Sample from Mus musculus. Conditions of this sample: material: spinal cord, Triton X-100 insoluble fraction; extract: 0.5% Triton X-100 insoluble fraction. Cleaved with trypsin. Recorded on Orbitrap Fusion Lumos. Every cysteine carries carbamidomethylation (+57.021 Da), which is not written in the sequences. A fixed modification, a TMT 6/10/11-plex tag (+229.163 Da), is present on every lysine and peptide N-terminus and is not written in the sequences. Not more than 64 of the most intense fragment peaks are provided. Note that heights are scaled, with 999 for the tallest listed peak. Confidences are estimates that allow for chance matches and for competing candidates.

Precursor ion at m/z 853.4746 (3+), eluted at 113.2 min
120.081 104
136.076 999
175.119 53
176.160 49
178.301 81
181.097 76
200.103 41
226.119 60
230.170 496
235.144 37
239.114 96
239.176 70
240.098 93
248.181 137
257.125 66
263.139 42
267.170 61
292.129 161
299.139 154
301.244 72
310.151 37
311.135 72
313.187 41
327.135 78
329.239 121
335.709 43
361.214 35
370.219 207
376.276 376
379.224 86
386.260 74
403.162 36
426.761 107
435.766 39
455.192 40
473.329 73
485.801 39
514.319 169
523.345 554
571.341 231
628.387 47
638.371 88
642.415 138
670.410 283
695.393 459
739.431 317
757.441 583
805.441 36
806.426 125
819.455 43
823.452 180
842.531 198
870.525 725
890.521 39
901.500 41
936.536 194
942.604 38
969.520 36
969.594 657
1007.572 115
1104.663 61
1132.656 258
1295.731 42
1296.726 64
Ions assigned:
imm F 120.081
imm Y 136.076
internal-QA 200.103
whole tag 230.170
internal-VY-CO 235.144
internal-QQ 257.125
internal-VY 263.139
internal-YQ 292.129
internal-YY-CO 299.139
a1 301.244
internal-QAL 313.187
internal-YY 327.135
b1 329.239
y1 376.276
b2 386.260
internal-YYQ 455.192
b3 514.319
y2 523.345
b4 571.341
y3 638.371
a5 642.415
b5 670.410
y4 695.393
b6-H2O 739.431
b6 757.441
y5-H2O 805.441
y5-NH3 806.426
y5 823.452
a7 842.531
b7 870.525
y6 936.536
b8 969.594
y7 1007.572
a9 1104.663
b9 1132.656
b10 1295.731
b10 iso1 1296.726
ID: VGQGVSLVYYQQALQGDFK (confidence 99%)
Modifications: only the fixed ones | Chemical formula: C112[13C]8H186N26[15N]2O33 | Theoretical neutral mass: 2557.3946 Da | Mass error: +2.9 ppm | Matched intensity: 82% | Bond coverage: 17 of 18 | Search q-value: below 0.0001 | Taxon: Mus musculus